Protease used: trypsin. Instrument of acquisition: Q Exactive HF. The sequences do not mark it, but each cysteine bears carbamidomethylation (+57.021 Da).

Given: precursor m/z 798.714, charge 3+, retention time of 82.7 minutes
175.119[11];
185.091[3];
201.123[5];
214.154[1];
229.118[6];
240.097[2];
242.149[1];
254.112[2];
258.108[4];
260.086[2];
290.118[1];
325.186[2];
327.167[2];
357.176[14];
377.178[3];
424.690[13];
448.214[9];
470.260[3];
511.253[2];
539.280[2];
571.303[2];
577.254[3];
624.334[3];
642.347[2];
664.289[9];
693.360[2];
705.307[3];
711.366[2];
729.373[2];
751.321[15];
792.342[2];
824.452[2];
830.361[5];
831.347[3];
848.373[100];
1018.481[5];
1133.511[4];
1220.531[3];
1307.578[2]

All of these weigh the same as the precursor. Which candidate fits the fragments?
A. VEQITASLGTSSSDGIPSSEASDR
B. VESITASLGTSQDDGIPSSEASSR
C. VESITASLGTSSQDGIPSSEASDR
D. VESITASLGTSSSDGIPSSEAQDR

A

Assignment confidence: confident, 99%
Labelled peaks: y1 = 175.119; y3 = 377.178; y4 = 448.214; y5 = 577.254; y6 = 664.289; y7 = 751.321; y8 = 848.373; y8²⁺ = 424.690; y10 = 1018.481; y11 = 1133.511; y12 = 1220.531; y13 = 1307.578; b2 = 229.118; b3 = 357.176; b4 = 470.260; b5 = 571.303; b6 = 642.347; b7 = 729.373; y8-H2O = 830.361; y8-NH3 = 831.347; b6-H2O = 624.334; b7-H2O = 711.366; b8-H2O = 824.452; a2 = 201.123; internal PS = 185.091; internal QI-CO = 214.154; internal EQ-H2O = 240.097; internal QI = 242.149; internal EQ = 258.108; internal SDG = 260.086